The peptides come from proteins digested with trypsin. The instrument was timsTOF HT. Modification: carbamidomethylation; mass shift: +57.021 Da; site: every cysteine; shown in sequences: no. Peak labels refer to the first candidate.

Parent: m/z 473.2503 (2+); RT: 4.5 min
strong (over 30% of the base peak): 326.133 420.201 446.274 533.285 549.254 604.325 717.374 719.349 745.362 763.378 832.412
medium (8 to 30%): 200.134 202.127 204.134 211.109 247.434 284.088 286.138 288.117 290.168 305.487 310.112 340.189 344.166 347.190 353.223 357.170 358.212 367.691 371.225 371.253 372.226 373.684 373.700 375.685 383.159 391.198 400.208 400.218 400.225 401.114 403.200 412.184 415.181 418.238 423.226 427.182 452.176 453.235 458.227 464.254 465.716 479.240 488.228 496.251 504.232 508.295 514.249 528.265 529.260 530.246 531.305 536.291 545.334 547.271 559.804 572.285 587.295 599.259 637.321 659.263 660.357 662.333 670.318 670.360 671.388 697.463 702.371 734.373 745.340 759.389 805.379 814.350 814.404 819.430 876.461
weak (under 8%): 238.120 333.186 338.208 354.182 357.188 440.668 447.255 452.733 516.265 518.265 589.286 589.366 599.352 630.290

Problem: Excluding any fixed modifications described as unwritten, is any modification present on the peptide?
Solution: Yes - deamidation on N2.

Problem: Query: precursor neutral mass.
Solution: Taking the proton mass 1.00728 off the m/z and then multiplying by 2 gives 944.486 Da.

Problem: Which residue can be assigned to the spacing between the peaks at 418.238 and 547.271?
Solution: A difference of 129.033 is observed; it matches glutamate (E), residue mass 129.043.

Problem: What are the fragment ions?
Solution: y2+ (204.134), b2-H2O+ (211.109), b3+ (286.138), y4-H2O+ (400.218), y4+ (418.238), b5+ (528.265), y5-H2O+ (529.260), y5-NH3+ (530.246), y5+ (547.271), y6+ (660.357), y7+ (717.374), y8-H2O+ (814.404), y8+ (832.412)

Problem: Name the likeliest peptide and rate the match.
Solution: LN[Deamidated]GIEVDGK
Posterior probability: 0.99

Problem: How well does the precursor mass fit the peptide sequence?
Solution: Computed m/z 473.2480, giving +4.8 ppm error.

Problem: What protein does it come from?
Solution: Extracellular solute-binding protein family 1 (Cthe_1020, A3DE73), residues 198 to 206.

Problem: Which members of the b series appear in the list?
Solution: b3 and b5.

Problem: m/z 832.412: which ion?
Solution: m/z 832.412 corresponds to y8+, i.e. the last 8 residues (NGIEVDGK), charge 1+.